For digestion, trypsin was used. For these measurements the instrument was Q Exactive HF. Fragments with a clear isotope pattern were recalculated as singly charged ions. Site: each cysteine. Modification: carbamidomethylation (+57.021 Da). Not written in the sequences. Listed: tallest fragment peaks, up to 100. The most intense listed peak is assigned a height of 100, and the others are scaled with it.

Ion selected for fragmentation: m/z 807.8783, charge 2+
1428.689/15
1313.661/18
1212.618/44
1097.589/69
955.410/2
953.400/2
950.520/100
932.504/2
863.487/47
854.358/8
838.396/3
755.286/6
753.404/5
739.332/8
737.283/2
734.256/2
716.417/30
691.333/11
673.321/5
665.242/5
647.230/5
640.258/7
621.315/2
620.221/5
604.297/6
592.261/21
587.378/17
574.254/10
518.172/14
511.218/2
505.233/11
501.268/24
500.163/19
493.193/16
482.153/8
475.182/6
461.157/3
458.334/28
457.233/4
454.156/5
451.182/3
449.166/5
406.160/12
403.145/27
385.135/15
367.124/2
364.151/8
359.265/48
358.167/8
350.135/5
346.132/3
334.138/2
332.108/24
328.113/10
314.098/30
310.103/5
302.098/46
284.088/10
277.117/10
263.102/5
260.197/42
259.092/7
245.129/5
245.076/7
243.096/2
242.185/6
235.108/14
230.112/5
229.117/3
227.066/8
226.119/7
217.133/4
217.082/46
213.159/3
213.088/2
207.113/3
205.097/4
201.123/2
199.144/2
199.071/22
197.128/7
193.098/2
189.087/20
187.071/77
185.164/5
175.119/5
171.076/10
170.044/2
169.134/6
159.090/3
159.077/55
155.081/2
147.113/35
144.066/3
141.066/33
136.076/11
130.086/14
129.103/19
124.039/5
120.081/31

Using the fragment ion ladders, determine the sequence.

Precursor at m/z 807.8783 and 2+, hence neutral mass 1613.742 Da.

y ladder as read from the C-terminus, with water plus a proton (19.018) as the base:
y1 147.113: +128.095 = K
y2 260.197: +113.084 = L/I
y3 359.265: +99.068 = V
y4 458.334: +99.069 = V
y5 587.378: +129.044 = E
y6 716.417: +129.039 = E
y7 863.487: +147.070 = F
y8 950.520: +87.033 = S
y9 1097.589: +147.069 = F
y10 1212.618: +115.029 = D
y11 1313.661: +101.043 = T
y12 1428.689: +115.028 = D
From the final y ion to the whole peptide (MH+): 186.06 = a mass that would fit W, or A + D, or E + G

b series, reading in from the N-terminus, initial value a proton (1.007):
b(n) 187.071: +186.064 = a mass that would fit W, or A + D, or E + G
b(n) 302.098: +115.027 = D
b(n) 403.145: +101.047 = T
b(n) 518.172: +115.027 = D
b(n) 665.242: +147.070 = F

So far the sequence reads <186.064>DTDFSFEEVVLK, with masses in place of the unread parts. Any L could be I.

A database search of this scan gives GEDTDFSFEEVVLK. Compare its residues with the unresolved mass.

The gap of 186.064 is GE, calculated 186.064.
Calculated mass 1613.746 Da; observed 1613.742 Da.

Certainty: confident, 99%
Peaks accounted for: immonium F = 120.08 | y1-H2O = 129.10 | y1-NH3 = 130.09 | y1 = 147.11 | a2 = 159.08 | internal-VL-CO = 185.16 | b2 = 187.07 | internal-DT-CO = 189.09 | internal-DT-H2O = 199.07 | internal-VV = 199.14 | internal-EV-CO = 201.12 | internal-FS-CO = 207.11 | internal-VL = 213.16 | internal-DT = 217.08 | internal-ED-H2O = 227.07 | internal-EV = 229.12 | internal-FS = 235.11 | y2-H2O = 242.19 | internal-ED = 245.08 | internal-EE = 259.09 | y2 = 260.20 | internal-DF = 263.10 | internal-FE = 277.12 | b3-H2O = 284.09 | b3 = 302.10 | internal-DTD-H2O = 314.10 | internal-DTD = 332.11 | internal-DFS = 350.14 | y3 = 359.27 | internal-TDF = 364.15 | b4-H2O = 385.14 | b4 = 403.15 | internal-FEE = 406.16 | internal-TDFS = 451.18 | internal-EEVV = 457.23 | y4 = 458.33 | internal-SFEE = 493.19 | b5-H2O = 500.16 | internal-FEEV = 505.23 | internal-FSFE = 511.22 | b5 = 518.17 | y5 = 587.38 | b6-H2O = 647.23 | b6 = 665.24 | y6 = 716.42 | b7-H2O = 734.26 | y7 = 863.49 | y8-H2O = 932.50 | y8 = 950.52 | y9 = 1097.59 | y10 = 1212.62 | y11 = 1313.66 | y12 = 1428.69